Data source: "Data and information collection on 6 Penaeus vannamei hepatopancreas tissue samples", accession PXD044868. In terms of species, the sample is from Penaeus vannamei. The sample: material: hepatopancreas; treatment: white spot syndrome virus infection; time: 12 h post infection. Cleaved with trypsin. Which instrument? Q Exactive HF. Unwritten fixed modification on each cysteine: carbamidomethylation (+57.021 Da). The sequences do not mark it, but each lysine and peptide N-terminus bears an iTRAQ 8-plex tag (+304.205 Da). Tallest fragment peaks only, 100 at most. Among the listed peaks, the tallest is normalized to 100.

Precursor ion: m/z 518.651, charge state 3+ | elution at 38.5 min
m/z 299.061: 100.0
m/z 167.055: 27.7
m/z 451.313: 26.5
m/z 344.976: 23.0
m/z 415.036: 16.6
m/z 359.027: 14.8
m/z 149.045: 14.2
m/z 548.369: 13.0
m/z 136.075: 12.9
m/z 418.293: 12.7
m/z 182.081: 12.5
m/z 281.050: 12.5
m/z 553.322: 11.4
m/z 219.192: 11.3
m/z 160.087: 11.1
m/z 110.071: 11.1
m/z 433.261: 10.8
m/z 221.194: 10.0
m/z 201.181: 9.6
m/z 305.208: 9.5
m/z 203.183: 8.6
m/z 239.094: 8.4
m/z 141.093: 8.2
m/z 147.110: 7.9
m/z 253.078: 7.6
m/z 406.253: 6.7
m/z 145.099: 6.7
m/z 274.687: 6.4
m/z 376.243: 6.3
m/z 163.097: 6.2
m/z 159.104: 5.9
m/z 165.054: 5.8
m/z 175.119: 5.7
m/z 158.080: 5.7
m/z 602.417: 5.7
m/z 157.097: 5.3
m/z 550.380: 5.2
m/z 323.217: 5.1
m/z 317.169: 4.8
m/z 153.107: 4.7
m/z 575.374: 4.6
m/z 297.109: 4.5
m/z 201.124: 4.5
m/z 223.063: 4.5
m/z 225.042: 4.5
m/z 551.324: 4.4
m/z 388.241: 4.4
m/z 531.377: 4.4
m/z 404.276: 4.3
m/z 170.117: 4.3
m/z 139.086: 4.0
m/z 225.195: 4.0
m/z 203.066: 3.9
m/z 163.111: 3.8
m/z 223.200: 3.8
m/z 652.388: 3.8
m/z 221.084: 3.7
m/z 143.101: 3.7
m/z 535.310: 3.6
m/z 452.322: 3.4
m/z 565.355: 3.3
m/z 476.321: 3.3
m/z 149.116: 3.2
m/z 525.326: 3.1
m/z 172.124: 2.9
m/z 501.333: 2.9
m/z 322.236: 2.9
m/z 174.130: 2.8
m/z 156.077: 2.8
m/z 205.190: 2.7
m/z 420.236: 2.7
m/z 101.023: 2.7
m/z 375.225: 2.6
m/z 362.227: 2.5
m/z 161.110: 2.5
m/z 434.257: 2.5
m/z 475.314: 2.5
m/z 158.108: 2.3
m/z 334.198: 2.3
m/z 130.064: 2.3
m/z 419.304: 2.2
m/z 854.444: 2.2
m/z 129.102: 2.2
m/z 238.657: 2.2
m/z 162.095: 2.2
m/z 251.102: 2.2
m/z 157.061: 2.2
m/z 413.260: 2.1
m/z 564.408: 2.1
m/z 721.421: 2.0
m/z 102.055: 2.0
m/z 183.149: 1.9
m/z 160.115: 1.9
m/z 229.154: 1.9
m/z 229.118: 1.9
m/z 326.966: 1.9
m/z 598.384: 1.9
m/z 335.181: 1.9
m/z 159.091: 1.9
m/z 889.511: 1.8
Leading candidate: ILAM(+15.99)ASVPK [0.90]
PTMs: oxidation on M4 | Bond coverage: 5 of 8 | Order taken from the database: M4-V7
Peak labels:
y1+ 451.313
y2+ 548.369
b1+ 418.293
cleaved tag 305.208
y2++ 274.687
b3+ 602.417
b2+ 531.377
b6-H2O+ 889.511